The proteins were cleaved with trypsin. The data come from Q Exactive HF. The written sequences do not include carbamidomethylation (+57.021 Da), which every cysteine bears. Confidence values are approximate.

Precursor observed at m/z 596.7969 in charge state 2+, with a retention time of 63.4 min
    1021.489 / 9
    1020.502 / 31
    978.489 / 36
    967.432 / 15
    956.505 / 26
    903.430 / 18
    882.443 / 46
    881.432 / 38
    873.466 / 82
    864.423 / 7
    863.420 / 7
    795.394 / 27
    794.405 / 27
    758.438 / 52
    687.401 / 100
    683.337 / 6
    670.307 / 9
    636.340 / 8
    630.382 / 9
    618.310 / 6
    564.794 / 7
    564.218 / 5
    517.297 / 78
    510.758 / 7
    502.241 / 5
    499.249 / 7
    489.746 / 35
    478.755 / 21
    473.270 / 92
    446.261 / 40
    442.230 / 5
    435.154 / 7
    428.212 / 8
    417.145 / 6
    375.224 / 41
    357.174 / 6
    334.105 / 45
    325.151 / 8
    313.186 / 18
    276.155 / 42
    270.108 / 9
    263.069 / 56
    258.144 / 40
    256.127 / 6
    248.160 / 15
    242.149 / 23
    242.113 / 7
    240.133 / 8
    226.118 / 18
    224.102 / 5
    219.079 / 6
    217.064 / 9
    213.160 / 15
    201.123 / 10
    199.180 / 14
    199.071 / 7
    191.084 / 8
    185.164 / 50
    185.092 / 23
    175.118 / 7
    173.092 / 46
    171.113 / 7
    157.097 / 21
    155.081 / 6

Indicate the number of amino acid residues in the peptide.
It contains 12 residues.

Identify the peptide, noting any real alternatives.
TAM[Oxidation]DAGIAAVEK
Estimated confidence: high, 99%

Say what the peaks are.
687.401  y7
873.466  y9
517.297  y5
263.069  M[Oxidation]D internal
758.438  y8
173.092  b2
334.105  AM[Oxidation]D internal
276.155  y2
375.224  y3
258.144  y2-H2O
446.261  y4
1020.502  y10
956.505  y10-CH4SO
242.149  AGI internal
478.755  y10-CH4SO^2+
313.186  AGIA internal
630.382  y6
191.084  AM[Oxidation]-CO internal
510.758  y10^2+
435.154  b4
171.113  GI internal
564.794  p-CH4SO^2+
219.079  AM[Oxidation] internal
357.174  DAGI internal
683.337  b8-CH4SO
155.081  b2-H2O
417.145  b4-H2O
256.127  b3-CH4SO
502.241  y10-NH3^2+

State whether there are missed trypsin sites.
The peptide contains none.

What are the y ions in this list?
y2, y3, y4, y5, y6, y7, y8, y9 and y10.

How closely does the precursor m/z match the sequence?
m/z (calc) = 596.7975; error = -1.1 ppm.